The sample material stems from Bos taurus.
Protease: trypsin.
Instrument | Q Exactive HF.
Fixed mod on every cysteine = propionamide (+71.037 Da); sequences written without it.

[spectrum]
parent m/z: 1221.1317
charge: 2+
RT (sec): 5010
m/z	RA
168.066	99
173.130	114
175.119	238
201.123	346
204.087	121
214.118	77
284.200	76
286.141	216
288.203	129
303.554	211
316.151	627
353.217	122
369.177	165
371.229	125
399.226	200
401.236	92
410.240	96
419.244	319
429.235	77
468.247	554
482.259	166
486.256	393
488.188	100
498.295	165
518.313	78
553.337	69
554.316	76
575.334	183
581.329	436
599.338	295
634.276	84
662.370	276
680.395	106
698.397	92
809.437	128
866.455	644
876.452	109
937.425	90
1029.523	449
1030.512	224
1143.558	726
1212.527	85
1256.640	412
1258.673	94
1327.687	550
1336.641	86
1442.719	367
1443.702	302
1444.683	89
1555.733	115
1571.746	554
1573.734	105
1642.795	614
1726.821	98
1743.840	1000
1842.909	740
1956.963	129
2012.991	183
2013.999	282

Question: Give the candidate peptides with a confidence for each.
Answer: TVDIGIVTAEDALNYGFSGVMLR
Reliability: 90%

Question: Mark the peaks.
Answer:
173.130  a2
175.119  y1
201.123  b2
284.200  internal IGI
286.141  internal DIG
288.203  y2
316.151  b3
371.229  internal GIVT
399.226  internal DIGI
401.236  y3-H2O
419.244  y3
429.235  b4
468.247  b5-H2O
486.256  b5
518.313  y4
575.334  y5
581.329  b6-H2O
599.338  b6
662.370  y6
680.395  b7-H2O
809.437  y7
866.455  y8
1029.523  y9
1143.558  y10
1256.640  y11
1327.687  y12
1442.719  y13
1571.746  y14
1642.795  y15
1726.821  y16-NH3
1743.840  y16
1842.909  y17
2012.991  y19
2013.999  y19 M+1

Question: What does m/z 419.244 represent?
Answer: m/z 419.244 is due to y3, that is, the last 3 residues (MLR), charge 1+.